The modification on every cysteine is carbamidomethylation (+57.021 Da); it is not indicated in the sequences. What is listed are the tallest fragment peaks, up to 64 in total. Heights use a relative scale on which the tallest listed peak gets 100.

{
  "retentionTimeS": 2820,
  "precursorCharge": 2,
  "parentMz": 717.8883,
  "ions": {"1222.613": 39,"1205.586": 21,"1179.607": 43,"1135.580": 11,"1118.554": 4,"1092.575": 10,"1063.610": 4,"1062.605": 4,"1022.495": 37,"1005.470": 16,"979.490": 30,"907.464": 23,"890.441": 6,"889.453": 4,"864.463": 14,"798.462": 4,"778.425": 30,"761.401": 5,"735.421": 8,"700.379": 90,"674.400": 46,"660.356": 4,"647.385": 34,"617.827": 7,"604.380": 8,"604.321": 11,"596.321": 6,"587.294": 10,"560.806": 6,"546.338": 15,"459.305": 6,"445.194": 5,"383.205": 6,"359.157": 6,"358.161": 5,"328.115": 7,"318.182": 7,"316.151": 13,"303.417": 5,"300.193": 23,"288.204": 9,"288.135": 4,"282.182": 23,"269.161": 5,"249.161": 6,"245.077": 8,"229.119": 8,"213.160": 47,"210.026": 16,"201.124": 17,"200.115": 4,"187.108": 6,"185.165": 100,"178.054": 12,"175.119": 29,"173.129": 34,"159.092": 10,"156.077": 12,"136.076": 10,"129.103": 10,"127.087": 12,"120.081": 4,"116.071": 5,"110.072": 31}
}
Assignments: y1 at 175.119, y2 at 288.204, y3 at 459.305, y4 at 546.338, y5 at 647.385, y6 at 778.425, y7 at 907.464, y8 at 1022.495, y9 at 1135.580, y10 at 1222.613, b2 at 213.160, b3 at 300.193, y6-NH3 at 761.401, y7-H2O at 889.453, y7-NH3 at 890.441, y8-NH3 at 1005.470, y9-NH3 at 1118.554, y10-NH3 at 1205.586, b3-H2O at 282.182, a2 at 185.165, SL-CO internal at 173.129, VS internal at 187.108, SL internal at 201.124, LD internal at 229.119, DE internal at 245.077, SLD internal at 316.151, LDE internal at 358.161, SLDE internal at 445.194
Leading candidate: LVSLDEMTSK(carb)IR
Conf.: 0.90
Modified residues: carbamylation on K10; Formula: C60H107N17O21S; Theoretical neutral mass: 1433.7548 Da; Protein: Methylisocitrate lyase (prpB, A0A0S4KU05); Protein positions: 131-142; Organism: Candidatus Nitrospira; Measured neutral mass: 1433.762 Da

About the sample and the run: Sample organism: Candidatus Nitrospira inopinata. Protein cleavage by trypsin. Mass spectrometer: Q Exactive HF. Fragmentation method: HCD.